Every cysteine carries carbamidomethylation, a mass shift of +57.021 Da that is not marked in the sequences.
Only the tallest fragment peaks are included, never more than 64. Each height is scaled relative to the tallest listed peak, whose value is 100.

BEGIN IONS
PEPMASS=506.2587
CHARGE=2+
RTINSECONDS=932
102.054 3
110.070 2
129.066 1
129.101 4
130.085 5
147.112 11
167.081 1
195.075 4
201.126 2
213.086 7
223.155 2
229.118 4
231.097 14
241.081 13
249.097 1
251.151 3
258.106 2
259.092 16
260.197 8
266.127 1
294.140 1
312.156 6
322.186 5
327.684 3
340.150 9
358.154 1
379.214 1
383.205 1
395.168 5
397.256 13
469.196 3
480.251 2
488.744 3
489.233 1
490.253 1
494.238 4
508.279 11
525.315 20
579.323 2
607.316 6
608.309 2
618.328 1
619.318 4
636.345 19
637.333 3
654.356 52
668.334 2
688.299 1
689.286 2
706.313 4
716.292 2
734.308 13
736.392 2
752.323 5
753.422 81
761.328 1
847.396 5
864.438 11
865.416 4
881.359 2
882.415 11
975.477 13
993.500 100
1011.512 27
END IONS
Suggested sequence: EEVEQHIK
Estimated probability: 99%
PTMs: none | Molecular formula: C43H70N12O16 | Matched intensity: 65% | Cleavages seen: 6 of 7 | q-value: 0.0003 | Source protein: Proteasome subunit alpha type-5 (Prosalpha5, Q95083) | Residues: 234-241 | Protein's organism: Drosophila melanogaster | Measured neutral mass: 1010.503 Da
Peak assignments: 753.422 is y6, 654.356 is y5, 1011.512 is precursor, 525.315 is y4, 636.345 is y5-H2O, 259.092 is b2, 231.097 is a2, 397.256 is y3, 734.308 is b6-H2O, 241.081 is b2-H2O, 508.279 is y4-NH3, 147.112 is y1, 340.150 is b3-H2O, 260.197 is y2, 847.396 is b7-H2O, 130.085 is y1-NH3, 752.323 is b6, 395.168 is EQH internal, 229.118 is EV internal, 865.416 is b7, 494.238 is VEQH internal, 129.101 is y1-H2O, 327.684 is y5^2, 469.196 is b4-H2O, 637.333 is y5-NH3, 251.151 is HI internal, 102.054 is a1, 110.070 is H immonium, 258.106 is EQ internal, 736.392 is y6-NH3, 223.155 is HI-CO internal, 358.154 is b3, 266.127 is QH internal

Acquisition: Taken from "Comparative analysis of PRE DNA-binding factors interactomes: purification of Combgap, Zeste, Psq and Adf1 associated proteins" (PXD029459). Sample organism: Drosophila melanogaster. Sample details: strain: S2 cells; material: nuclear extract; extract: immunoprecipitation eluate. The proteins had been digested by trypsin. MS used: Orbitrap Fusion Lumos.